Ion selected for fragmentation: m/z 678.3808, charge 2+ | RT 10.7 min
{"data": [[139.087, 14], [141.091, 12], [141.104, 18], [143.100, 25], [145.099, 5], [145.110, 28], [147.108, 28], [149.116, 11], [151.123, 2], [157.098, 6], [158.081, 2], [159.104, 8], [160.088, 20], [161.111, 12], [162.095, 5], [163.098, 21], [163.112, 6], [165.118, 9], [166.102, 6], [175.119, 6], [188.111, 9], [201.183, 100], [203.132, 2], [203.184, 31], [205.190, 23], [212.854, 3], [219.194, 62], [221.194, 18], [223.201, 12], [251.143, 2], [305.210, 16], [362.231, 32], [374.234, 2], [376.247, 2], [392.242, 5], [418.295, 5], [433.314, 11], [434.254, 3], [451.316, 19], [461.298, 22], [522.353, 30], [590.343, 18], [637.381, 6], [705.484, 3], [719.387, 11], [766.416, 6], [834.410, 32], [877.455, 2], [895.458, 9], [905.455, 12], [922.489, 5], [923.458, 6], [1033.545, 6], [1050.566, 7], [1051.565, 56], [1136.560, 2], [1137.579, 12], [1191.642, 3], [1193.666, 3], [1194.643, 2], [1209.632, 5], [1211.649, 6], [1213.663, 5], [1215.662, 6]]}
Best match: (itraq8)-GVEEDAK(itraq8), 0.99
Mods: an iTRAQ 8-plex tag on the N-terminus and an iTRAQ 8-plex tag on K7
Chemical formula: C44[13C]14H98N14[15N]2O20
Calculated monoisotopic mass: 1354.7554 Da
Precursor error: -6.1 ppm
Share of listed intensity explained: 26%
Bonds covered: 6 of 6
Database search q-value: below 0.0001
Fragment annotation: cleaved tag 305.21 | b1 362.23 | a2 433.31 | y1 451.32 | b2 461.30 | y2 522.35 | b3 590.34 | y3 637.38 | b4 719.39 | y4 766.42 | b5 834.41 | y5-H2O 877.46 | y5 895.46 | b6 905.46

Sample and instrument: The sample analysed here came from Acanthochromis polyacanthus. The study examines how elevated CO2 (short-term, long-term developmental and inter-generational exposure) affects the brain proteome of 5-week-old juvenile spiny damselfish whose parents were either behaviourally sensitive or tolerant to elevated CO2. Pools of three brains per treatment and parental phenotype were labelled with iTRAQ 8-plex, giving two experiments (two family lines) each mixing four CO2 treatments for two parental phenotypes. Sample details: material: whole brain; time: juvenile, 5 weeks old; extract: protein, tryptic peptides, SCX fractionated; mixed channels: control and elevated CO2 (short-term, long-term, inter-generational) for sensitive and tolerant parental phenotypes. The protein sample was treated with trypsin for digestion. For these measurements the instrument was Q Exactive HF.